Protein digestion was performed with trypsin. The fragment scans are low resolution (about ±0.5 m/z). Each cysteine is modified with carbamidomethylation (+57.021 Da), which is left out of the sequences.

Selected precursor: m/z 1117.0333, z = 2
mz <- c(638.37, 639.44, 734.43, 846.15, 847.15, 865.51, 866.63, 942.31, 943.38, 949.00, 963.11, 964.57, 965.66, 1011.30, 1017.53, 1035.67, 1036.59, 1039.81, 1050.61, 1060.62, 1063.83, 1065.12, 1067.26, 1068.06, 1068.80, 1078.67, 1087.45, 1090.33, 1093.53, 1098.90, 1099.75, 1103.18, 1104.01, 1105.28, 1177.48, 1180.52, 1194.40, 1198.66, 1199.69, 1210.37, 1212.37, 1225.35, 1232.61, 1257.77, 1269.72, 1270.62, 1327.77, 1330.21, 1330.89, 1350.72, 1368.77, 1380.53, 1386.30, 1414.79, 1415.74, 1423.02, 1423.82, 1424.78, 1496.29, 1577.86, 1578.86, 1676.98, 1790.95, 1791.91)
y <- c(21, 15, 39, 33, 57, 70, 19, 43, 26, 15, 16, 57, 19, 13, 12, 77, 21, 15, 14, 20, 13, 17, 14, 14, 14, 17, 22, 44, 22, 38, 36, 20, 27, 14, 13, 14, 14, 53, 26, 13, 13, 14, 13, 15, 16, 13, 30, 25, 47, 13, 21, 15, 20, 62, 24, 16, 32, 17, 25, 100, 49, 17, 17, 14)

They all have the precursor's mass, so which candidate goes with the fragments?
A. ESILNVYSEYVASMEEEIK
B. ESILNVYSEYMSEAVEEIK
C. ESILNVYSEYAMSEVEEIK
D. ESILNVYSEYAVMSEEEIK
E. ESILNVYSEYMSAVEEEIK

D, peptide ESILNVYSEYAVMSEEEIK.

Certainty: 0.99
Fragment annotation: b6-H2O 638.37; y6 734.43; y7 865.51; y7+i 866.63; y8 964.57; y8+i 965.66; b9-H2O or y9-H2O 1017.53; y9 1035.67; y9+i 1036.59; y10 1198.66; y10+i 1199.69; b11 1269.72; b11+i 1270.62; y11 1327.77; b12-H2O 1350.72; b12 1368.77; y12 1414.79; y12+i 1415.74; y13 1577.86; y13+i 1578.86; y14 1676.98; y15 1790.95; y15+i 1791.91